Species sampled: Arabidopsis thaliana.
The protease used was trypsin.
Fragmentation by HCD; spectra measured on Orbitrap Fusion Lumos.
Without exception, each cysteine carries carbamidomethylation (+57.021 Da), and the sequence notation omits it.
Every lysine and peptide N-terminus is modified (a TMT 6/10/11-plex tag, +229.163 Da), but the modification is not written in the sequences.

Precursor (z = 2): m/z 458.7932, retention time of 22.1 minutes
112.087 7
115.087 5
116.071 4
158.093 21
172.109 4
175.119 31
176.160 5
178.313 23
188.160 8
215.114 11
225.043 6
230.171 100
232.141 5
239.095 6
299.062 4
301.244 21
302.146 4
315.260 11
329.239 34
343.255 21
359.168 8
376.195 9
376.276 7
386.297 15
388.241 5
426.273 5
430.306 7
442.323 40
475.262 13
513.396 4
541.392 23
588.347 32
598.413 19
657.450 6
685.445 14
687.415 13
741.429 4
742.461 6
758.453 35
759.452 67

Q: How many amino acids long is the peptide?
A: Length: 7 residues.

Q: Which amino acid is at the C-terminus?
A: Arginine, symbol R.

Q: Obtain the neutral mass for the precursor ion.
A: Neutral mass = 2 × (m/z − 1.00728) = 915.572 Da.

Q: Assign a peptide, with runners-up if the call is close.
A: VLVGSGR (0.99)

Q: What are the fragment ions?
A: 112.087 = Imm-R-NH3; 158.093 = y1-NH3; 175.119 = y1; 215.114 = y2-NH3; 230.171 = tag ion; 232.141 = y2; 301.244 = a1; 302.146 = y3-NH3; 329.239 = b1; 359.168 = y4-NH3; 376.195 = y4; 442.323 = b2; 475.262 = y5; 513.396 = a3; 541.392 = b3; 588.347 = y6; 598.413 = b4; 657.450 = a5; 685.445 = b5; 742.461 = b6